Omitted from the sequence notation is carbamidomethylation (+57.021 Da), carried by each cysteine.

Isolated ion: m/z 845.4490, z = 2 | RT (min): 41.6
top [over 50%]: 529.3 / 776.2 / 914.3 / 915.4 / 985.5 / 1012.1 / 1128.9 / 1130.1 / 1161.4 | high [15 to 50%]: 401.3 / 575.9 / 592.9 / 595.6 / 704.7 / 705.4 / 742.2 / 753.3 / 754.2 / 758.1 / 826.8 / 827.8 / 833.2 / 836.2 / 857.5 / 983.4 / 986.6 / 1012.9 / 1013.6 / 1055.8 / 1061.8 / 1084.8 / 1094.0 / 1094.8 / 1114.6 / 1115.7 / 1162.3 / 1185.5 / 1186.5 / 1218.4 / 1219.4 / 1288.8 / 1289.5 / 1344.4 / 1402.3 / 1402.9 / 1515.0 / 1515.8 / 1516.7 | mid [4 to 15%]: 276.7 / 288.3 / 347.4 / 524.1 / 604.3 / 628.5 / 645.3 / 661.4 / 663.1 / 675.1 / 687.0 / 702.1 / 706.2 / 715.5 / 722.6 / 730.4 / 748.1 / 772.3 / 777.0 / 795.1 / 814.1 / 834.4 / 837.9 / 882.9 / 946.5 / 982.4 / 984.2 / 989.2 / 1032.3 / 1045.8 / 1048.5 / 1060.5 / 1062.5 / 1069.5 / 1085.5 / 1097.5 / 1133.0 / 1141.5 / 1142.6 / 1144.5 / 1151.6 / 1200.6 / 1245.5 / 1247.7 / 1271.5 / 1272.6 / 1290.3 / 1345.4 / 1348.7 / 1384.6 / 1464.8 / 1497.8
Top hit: LLDYAEAGDNVGALLR - 99%
Elemental formula: C74H120N20O25 | Precursor mass error: +6.0 ppm | Share of listed intensity explained: 40% | Backbone bonds with an ion: 12 of 15 | Protein: Elongation factor Tu (tuf, A0A2T5IP87) | Protein positions: 266-281 | Observed mass: 1688.883 Da | Order taken from the database: L1-D3, L15-R16
Interpreted peaks: y2 288.3, y3 401.3, y5 529.3, y7 742.2, b7 776.2, b7 13C 777.0, b8 833.2, prec-18^2+ 836.2, y8 857.5, y9 914.3, y9 13C 915.4, y10 985.5, y10 13C 986.6, b10 1062.5, y11 1114.6, y11 13C 1115.7, b11 1161.4, b11 13C 1162.3, y12 1185.5, y12 13C 1186.5, b12 1218.4, b12 13C 1219.4, b13-18 1271.5, b13 1289.5, y13 1348.7, b14-18 1384.6

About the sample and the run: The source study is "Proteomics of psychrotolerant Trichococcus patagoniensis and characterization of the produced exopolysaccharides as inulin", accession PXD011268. Biological source: Trichococcus patagoniensis. Experimental condition: strain: DSM 18806T; material: cells; treatment: growth at 30 °C; extract: French press lysate, in-gel tryptic digest; fraction: gel slice a. The digesting enzyme was trypsin. For these measurements the instrument was LTQ Orbitrap and fragmentation was done by CID. The fragment scans are low resolution (about ±0.5 m/z).